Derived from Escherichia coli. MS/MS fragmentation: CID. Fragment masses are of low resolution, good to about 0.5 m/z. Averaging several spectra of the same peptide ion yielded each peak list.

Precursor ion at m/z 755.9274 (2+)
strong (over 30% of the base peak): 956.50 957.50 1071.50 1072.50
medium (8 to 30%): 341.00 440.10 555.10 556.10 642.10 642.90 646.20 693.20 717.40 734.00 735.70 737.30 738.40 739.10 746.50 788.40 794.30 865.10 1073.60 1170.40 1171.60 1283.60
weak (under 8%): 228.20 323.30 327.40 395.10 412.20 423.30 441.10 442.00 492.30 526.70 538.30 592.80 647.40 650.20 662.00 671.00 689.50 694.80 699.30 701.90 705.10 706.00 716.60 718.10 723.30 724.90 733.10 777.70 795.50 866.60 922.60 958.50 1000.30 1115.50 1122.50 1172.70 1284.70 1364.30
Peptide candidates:
* INLVDPAAAGTVIEK | confident, 99%
Mods: none; Calculated mass: 1509.8403 Da; Matched intensity: 67%; Order not fixed by the main ion series: I1-N2, P6-A7, G10-V12, I13-K15
Ions assigned:
341.00: b3
412.20: a4
423.30: b4-NH3
440.10: b4
441.10: b4 isotope
538.30: b5-NH3
555.10: b5
556.10: b5 isotope
642.10: y13++
646.20: y6
705.10: b7-H2O
717.40: y7
723.30: b7
788.40: y8
794.30: b8
865.10: b9
956.50: y10
957.50: y10 isotope
1071.50: y11
1072.50: y11 isotope
1122.50: b12
1170.40: y12
1171.60: y12 isotope
1283.60: y13
1284.70: y13 isotope